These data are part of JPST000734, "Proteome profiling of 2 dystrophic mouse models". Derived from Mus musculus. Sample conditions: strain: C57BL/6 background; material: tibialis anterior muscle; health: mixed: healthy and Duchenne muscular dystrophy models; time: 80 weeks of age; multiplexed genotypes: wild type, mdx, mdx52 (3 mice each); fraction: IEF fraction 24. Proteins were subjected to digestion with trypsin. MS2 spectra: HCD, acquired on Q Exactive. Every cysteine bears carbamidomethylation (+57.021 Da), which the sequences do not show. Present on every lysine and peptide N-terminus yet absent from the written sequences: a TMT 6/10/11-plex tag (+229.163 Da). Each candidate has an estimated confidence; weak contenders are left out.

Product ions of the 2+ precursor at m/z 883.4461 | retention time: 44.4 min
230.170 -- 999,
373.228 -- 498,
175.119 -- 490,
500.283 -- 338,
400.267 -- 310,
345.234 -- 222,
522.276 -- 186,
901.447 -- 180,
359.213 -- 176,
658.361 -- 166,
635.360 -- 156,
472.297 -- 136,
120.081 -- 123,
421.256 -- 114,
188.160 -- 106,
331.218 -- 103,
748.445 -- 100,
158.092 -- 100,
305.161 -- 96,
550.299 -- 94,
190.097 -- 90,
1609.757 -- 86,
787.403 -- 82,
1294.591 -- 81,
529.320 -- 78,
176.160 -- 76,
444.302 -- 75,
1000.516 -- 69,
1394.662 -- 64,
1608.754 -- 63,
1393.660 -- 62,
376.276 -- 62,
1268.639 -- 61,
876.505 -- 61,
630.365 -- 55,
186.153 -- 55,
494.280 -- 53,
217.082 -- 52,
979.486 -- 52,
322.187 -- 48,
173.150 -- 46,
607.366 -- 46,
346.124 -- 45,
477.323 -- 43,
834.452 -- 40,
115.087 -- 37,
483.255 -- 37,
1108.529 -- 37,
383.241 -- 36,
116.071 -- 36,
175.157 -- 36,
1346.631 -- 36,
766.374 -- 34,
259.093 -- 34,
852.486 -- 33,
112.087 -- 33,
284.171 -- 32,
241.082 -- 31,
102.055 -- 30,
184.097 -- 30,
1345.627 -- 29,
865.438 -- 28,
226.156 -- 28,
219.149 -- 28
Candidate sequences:
1. E(+14.02)VGEENVSEEVFR [high]
Monoisotopic mass: 1764.8733 Da
Mass error: +2.5 ppm
Share of listed intensity explained: 62%
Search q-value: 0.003
From protein: Histidine-rich calcium-binding protein (Hrc, Q9WVE4)
Position in protein: 97-109
Organism: Mus musculus
Residues the ladder does not order: S8-E9
Annotated peaks: [(102.055, "imm E"), (112.087, "imm R-NH3"), (120.081, "imm F"), (158.092, "y1-NH3"), (175.119, "y1"), (217.082, "internal SE"), (230.170, "cleaved tag"), (241.082, "internal EE-H2O"), (259.093, "internal EE"), (305.161, "y2-NH3"), (322.187, "y2"), (345.234, "a1"), (346.124, "internal SEE"), (373.228, "b1"), (421.256, "y3"), (444.302, "a2"), (472.297, "b2"), (529.320, "b3"), (550.299, "y4"), (630.365, "a4"), (658.361, "b4"), (766.374, "y6"), (787.403, "b5"), (865.438, "y7"), (901.447, "b6"), (979.486, "y8"), (1000.516, "b7"), (1108.529, "y9"), (1294.591, "y11"), (1345.627, "b10"), (1346.631, "b10 M+1"), (1393.660, "y12"), (1394.662, "y12 M+1")]